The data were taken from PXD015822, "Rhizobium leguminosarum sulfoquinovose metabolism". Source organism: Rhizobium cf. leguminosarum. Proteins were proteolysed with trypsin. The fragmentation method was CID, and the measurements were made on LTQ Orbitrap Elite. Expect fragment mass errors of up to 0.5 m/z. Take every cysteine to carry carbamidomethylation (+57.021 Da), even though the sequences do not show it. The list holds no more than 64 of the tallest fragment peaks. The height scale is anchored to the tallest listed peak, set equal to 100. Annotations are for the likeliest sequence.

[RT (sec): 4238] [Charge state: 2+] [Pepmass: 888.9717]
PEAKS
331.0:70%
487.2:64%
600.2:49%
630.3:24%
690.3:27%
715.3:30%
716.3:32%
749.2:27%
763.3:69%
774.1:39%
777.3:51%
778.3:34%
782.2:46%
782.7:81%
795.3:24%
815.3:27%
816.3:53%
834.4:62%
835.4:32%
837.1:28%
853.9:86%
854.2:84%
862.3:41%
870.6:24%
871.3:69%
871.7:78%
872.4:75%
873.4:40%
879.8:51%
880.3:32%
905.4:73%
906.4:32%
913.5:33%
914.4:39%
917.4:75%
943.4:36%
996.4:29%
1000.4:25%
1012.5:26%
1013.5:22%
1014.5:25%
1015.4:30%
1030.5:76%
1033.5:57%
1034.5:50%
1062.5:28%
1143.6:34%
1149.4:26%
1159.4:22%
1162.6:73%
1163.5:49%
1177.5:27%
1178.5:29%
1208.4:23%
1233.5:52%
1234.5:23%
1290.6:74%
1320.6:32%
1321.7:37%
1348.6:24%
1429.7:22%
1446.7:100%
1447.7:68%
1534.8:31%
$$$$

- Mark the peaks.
    1446.7 b14
  872.4 b8
  1290.6 b12
  905.4 y9
  1162.6 y11
  331.0 y3
  763.3 y7
  1447.7 b14 13C
  487.2 y5
  834.4 y8
  1033.5 y10
  1233.5 y12
  879.8 prec-H2O++
  600.2 y6
  1163.5 y11 13C
  873.4 b8 13C
  943.4 b9
  835.4 y8 13C
  1320.6 y13
  716.3 a7
  906.4 y9 13C
  996.4 b10-H2O
  1177.5 b11
  1014.5 b10
  1234.5 y12 13C
  1159.4 b11-H2O
  1429.7 b14-NH3

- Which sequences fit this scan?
  LTELSAEQAAYIGVSPK
ID confidence: 99%

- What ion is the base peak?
  At m/z 1446.7: b14, corresponding to the first 14 residues (LTELSAEQAAYIGV), charge 1+.

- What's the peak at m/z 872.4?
  m/z 872.4 is assigned as b8, that is, the first 8 residues (LTELSAEQ), charge 1+.

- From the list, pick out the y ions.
  y3, y5, y6, y7, y8, y9, y10, y11, y12 and y13.

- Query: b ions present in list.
  b8, b9, b10, b11, b12 and b14.